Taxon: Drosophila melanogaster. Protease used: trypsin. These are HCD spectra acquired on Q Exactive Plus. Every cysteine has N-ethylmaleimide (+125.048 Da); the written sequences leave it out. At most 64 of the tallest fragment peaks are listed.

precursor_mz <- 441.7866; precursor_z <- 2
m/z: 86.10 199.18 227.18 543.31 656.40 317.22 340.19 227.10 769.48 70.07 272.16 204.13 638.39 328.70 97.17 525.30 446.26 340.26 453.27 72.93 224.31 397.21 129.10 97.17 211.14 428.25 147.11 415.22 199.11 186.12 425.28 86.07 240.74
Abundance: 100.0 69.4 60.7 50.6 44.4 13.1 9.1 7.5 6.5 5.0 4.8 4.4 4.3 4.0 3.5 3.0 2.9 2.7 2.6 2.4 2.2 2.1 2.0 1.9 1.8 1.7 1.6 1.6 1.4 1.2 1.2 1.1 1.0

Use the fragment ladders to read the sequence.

The precursor is at m/z 441.7866, its charge is 2+, and its neutral mass is 881.559 Da.

y series, read from the C-terminus, starting from water plus a proton (19.018):
y1 147.11: +128.09 = K
y2 204.13: +57.02 = G
y3 317.22: +113.09 = L/I
y4 446.26: +129.04 = E
y5 543.31: +97.05 = P
y6 656.40: +113.09 = L/I
y7 769.48: +113.08 = L/I
Gap between the last y ion and the whole peptide (MH+): 113.09 = L/I

b series, N-terminal residue first, counted from a proton (1.007):
b2 227.18: +226.17 = a gap consistent with L/I + L/I
b3 340.26: +113.08 = L/I

So the match is LLLPELGK, and its mass works out to 881.559 Da. Caveat: nothing in these steps tells L from I.

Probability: 99%
Identified fragments: L/I immonium (86.10), a2 (199.18), b2 (227.18), y5 (543.31), y6 (656.40), y3 (317.22), int. LPE (340.19), int. PE (227.10), y7 (769.48), P immonium (70.07), y5^2 (272.16), y2 (204.13), y6-18 (638.39), y6^2 (328.70), y5-18 (525.30), y4 (446.26), b3 (340.26), int. LLPE (453.27), int. PELG (397.21), y1-18 (129.10), int. LP (211.14), y4-18 (428.25), y1 (147.11), int. PE-28 (199.11), y2-18 (186.12)